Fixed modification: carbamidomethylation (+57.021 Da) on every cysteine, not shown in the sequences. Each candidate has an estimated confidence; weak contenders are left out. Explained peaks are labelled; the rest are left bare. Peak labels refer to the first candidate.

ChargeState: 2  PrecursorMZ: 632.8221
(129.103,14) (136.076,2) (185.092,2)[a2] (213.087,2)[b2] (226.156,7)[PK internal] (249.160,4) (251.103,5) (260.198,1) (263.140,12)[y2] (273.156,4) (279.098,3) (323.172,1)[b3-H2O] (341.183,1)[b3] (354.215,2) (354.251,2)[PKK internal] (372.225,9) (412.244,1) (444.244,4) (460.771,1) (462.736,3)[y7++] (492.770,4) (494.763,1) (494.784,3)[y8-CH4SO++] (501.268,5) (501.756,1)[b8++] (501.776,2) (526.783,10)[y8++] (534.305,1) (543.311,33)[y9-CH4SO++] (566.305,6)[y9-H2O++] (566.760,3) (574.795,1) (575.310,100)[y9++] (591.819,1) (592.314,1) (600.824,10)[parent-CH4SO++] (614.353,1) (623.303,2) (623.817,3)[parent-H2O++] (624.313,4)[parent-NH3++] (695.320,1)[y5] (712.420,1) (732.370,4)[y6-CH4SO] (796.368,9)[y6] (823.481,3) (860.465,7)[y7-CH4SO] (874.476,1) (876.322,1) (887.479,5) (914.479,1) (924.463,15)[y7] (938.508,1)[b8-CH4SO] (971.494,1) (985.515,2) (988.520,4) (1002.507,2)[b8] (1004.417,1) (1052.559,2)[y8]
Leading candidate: DPKKTRM[+15.9949]EPF, probability 99%
Modified residues: oxidation on M7
Precursor mass error: +1.2 ppm
Protein match: Plasma protease C1 inhibitor (SERPING1, P05155)
Residues: 304-313
Organism: Homo sapiens
Measured neutral mass: 1263.630 Da

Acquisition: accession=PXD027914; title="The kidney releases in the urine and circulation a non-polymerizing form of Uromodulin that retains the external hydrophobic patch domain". The sample material stems from Homo sapiens. Cleavage enzyme: chymotrypsin. Precursor fragmentation: HCD.